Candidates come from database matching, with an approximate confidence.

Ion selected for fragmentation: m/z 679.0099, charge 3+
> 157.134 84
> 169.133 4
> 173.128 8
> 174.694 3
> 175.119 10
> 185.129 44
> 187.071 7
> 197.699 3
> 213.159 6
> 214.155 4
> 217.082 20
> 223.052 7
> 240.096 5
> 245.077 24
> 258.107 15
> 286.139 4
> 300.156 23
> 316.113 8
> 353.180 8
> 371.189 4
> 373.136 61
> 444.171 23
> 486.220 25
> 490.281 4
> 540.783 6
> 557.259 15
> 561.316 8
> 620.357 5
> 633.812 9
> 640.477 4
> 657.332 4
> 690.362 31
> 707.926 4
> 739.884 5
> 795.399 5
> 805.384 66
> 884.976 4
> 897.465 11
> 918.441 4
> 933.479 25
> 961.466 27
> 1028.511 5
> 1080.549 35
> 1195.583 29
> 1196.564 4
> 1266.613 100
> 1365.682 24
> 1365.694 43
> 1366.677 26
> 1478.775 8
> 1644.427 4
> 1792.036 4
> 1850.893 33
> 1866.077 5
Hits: {"IADEQIVADFKDEAAIMR": 0.99}
Modified residues: none
Calculated monoisotopic mass: 2034.0092 Da
Mass error: -0.6 ppm
Bonds covered: 14 of 17
Protein: N5-carboxyaminoimidazole ribonucleotide synthase (purK, A0A060HMB6)
Protein's organism: Nitrososphaera viennensis
Residues the ladder does not order: E4-Q5, A15-M17
Marked peaks: 157.134 (a2), 175.119 (y1), 185.129 (b2), 187.071 (int. AD), 213.159 (int. IV), 217.082 (int. DE-CO), 240.096 (int. EQ-H2O), 245.077 (int. DE), 258.107 (int. EQ), 286.139 (int. VAD), 300.156 (b3), 316.113 (int. ADE), 373.136 (int. DEQ), 444.171 (int. ADEQ), 486.220 (int. DEQI), 490.281 (y4), 540.783 (y9²⁺), 557.259 (b5), 561.316 (y5), 633.812 (y11²⁺), 690.362 (y6), 739.884 (y13²⁺), 795.399 (y14-NH3²⁺), 805.384 (y7), 933.479 (y8), 961.466 (y17²⁺), 1080.549 (y9), 1195.583 (y10), 1266.613 (y11), 1365.682 (y12), 1366.677 (y12 M+1), 1478.775 (y13), 1850.893 (y16)

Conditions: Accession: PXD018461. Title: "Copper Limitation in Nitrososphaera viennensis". Taxonomy: Nitrososphaera viennensis EN76. Conditions of this sample: strain: EN76; material: cells; treatment: copper limitation (TETA chelator); time: 13 days; extract: TRIzol protein extract. Cleavage enzyme: trypsin. Data acquired on Q Exactive Plus. Fragment peaks have been charge-reduced to 1+ wherever their charge could be determined.